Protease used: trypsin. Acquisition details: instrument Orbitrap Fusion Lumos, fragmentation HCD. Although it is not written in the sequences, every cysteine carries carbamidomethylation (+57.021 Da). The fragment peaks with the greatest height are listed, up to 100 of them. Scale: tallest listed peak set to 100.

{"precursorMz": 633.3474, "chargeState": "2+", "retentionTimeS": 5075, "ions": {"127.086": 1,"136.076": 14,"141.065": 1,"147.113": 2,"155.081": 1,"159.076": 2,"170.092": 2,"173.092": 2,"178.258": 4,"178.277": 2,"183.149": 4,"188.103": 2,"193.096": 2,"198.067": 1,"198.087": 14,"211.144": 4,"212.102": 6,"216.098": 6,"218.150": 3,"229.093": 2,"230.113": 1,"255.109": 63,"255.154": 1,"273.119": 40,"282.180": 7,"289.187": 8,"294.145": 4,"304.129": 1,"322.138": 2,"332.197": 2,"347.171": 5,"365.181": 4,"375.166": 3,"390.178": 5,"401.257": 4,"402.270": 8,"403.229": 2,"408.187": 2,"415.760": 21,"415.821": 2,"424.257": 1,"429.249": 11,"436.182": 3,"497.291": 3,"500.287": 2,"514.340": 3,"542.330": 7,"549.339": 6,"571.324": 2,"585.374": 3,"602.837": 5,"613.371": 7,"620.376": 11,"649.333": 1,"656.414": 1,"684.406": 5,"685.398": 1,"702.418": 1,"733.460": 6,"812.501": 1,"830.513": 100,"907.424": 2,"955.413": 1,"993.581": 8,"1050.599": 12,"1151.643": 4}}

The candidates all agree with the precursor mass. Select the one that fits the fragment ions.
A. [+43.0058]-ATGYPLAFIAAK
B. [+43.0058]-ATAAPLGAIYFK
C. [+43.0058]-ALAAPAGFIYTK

Chosen: A ([+43.0058]-ATGYPLAFIAAK). b and y ions matched to peaks: 16 for A, 4 for B and 2 for C.

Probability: 90%
Identified fragments:
y8: 830.513
b3-H2O: 255.109
b3: 273.119
y8++: 415.760
b2-H2O: 198.087
immonium Y: 136.076
y10: 1050.599
internal-PLAF: 429.249
y6: 620.376
y9: 993.581
y3: 289.187
y4: 402.270
internal-PLAFIA: 613.371
internal-PLAFI: 542.330
internal-PLA: 282.180
y5: 549.339
b2: 216.098
y7: 733.460
y11: 1151.643
internal-PL: 211.144
internal-PL-CO: 183.149
y2: 218.150
y9++: 497.291
b4: 436.182
internal-LAF: 332.197
a4: 408.187
y1: 147.113
internal-TGY: 322.138
internal-TG: 159.076
a2: 188.103
internal-TG-H2O: 141.065
internal-TGY-H2O: 304.129